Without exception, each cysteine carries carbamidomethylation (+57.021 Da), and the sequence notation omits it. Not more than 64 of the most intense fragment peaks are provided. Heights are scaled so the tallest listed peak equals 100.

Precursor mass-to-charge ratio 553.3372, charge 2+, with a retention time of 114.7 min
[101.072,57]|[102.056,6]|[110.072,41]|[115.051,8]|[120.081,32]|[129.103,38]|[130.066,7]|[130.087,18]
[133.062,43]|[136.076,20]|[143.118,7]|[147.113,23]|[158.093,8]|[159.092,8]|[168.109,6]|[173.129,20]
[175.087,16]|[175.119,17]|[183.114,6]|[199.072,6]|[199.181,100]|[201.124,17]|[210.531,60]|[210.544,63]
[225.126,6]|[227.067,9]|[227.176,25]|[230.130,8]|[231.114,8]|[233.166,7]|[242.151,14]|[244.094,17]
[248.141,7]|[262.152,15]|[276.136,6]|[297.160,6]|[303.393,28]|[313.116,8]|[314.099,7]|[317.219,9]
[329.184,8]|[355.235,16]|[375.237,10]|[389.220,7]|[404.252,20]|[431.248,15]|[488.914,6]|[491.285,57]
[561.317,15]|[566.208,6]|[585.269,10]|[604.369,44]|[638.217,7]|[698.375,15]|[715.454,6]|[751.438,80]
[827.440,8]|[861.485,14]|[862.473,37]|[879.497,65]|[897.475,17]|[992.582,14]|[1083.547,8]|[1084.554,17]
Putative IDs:
* LLQFISSGLK (prob. 0.99)
Molecular formula: C52H88N12O14; Theoretical neutral mass: 1104.6543 Da; Precursor mass error: +5.0 ppm; Cleavages seen: 8 of 9; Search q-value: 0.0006
Peak assignments:
199.181 a2
751.438 y7
879.497 y8
101.072 immonium Q
491.285 y5
604.369 y6
129.103 y1-H2O
862.473 y8-NH3
120.081 immonium F
227.176 b2
147.113 y1
404.252 y4
173.129 internal IS-CO
130.087 y1-NH3
201.124 internal IS
355.235 b3
431.248 y8-H2O^2
242.151 internal LQ
992.582 y9
861.485 y8-H2O
317.219 y3
389.220 internal LQF
248.141 internal QF-CO
183.114 internal IS-H2O
276.136 internal QF

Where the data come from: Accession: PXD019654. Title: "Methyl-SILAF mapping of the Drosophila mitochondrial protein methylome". The sample is from Drosophila melanogaster. Digestion enzyme: trypsin. Acquired with HCD fragmentation.